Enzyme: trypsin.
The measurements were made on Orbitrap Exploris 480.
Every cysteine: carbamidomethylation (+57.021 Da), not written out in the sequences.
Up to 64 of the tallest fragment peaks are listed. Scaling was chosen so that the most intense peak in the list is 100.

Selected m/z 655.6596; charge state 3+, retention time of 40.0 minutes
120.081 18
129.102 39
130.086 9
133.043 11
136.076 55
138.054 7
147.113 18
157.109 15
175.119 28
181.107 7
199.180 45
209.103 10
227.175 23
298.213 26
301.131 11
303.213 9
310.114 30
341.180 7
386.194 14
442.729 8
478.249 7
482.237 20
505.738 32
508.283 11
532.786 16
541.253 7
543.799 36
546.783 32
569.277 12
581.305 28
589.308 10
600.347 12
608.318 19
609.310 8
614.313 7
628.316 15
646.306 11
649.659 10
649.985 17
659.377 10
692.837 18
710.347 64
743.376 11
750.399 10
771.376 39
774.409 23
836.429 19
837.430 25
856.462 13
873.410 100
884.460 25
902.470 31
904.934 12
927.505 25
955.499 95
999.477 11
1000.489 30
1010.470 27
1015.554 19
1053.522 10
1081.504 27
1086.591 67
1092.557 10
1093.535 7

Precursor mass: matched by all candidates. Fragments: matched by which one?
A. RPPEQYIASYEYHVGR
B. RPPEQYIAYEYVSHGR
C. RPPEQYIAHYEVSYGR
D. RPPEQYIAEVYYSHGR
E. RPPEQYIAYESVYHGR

The answer is RPPEQYIAHYEVSYGR, option C. How many b and y ions match? 13 for A, 13 for B, 21 for C, 13 for D and 13 for E.

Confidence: 99%
Fragment ions: immonium Y = 136.076, y1-H2O = 157.109, y1 = 175.119, internal AH-CO = 181.107, internal AH = 209.103, internal HY = 301.131, b6^2+ = 386.194, b7^2+ = 442.729, b8^2+ = 478.249, y4 = 482.237, y8^2+ = 505.738, y9^2+ = 541.253, b9^2+ = 546.783, y5 = 581.305, b5 = 608.318, b10^2+ = 628.316, parent-H2O^3+ = 649.659, parent-NH3^3+ = 649.985, b11^2+ = 692.837, y6 = 710.347, b6 = 771.376, a7 = 856.462, y7 = 873.410, b7 = 884.460, y15^2+ = 904.934, a8 = 927.505, b8 = 955.499, y8 = 1010.470, y9 = 1081.504, b9 = 1092.557